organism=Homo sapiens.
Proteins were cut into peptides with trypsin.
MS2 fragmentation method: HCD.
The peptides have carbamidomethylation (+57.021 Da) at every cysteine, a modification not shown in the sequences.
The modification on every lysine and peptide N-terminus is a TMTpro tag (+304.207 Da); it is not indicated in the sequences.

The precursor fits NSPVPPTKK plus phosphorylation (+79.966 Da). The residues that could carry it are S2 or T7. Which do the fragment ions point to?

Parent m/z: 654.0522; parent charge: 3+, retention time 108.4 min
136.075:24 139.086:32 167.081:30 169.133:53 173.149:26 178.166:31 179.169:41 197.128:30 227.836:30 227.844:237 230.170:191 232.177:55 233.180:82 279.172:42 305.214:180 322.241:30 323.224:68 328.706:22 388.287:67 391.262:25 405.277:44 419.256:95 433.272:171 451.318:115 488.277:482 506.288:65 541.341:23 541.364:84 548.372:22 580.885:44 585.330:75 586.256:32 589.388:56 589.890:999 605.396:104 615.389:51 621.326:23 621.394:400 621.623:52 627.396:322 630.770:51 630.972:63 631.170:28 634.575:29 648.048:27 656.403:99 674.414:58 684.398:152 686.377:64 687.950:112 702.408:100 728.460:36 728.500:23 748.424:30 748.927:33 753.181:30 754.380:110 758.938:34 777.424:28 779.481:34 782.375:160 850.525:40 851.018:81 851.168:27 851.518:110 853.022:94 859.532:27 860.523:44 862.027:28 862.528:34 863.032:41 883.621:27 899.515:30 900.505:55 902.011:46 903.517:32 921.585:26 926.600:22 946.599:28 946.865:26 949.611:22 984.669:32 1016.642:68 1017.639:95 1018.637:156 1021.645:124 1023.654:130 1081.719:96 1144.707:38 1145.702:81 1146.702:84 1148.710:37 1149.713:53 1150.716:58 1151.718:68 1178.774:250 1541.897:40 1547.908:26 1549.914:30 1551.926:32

Answer: S2 (NS[Phospho]PVPPTKK). The signal assigned to y5++ at 589.890, b4+ at 782.375 and y5+ at 1178.774 is compatible with S2 and not with T7.

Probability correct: 0.99
Marked peaks:
y1+	451.318
y2+	883.621
y3+	984.669
y4+	1081.719
y4++	541.364
y5+	1178.774
y5++	589.890
y7++	687.950
y8+	1541.897
b1+	419.256
b2+	586.256
b4+	782.375
y5-H2O++	580.885
b2-H3PO4+	488.277
b3-H3PO4+	585.330
b4-H3PO4+	684.398
a1+	391.262
a4+	754.380
prec-H3PO4+++	621.394
prec-H2O+++	648.048
internal PPTK	728.460
intact tag	305.214